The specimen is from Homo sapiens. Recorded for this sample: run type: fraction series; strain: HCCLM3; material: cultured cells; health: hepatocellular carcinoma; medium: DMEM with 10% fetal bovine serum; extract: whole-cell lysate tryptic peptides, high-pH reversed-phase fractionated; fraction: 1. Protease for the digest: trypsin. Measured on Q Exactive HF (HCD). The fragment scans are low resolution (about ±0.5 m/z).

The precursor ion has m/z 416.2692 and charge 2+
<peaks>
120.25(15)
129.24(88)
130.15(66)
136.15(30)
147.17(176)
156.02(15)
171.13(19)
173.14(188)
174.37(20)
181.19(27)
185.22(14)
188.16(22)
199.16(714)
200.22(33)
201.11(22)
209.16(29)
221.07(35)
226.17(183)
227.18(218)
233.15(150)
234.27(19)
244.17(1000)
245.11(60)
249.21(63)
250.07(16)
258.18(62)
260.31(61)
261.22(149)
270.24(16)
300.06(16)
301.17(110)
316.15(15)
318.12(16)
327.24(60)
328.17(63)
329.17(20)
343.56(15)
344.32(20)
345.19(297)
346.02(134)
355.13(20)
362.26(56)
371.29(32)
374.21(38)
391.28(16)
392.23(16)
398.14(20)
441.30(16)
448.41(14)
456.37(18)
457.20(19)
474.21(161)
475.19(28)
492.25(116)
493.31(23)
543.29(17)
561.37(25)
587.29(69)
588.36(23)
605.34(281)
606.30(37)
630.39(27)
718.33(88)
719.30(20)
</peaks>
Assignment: LIIFTPK
Probability correct: 99%
Elemental formula: C42H70N8O9; Explained intensity: 65%; Termini: one end was not made by the enzyme; Order taken from the database: none
Assignments:
ion	m/z
y(1)	147.17
a(2)	199.16
b(2)-H2O	209.16
y(2)-H2O	226.17
b(2)	227.18
y(2)	244.17
y(3)-H2O	327.24
y(3)-NH3	328.17
y(3)	345.19
y(4)-H2O	474.21
y(4)	492.25
y(4) M+1	493.31
y(5)-H2O	587.29
y(5)	605.34
y(5) M+1	606.30
y(6)	718.33
y(6) M+1	719.30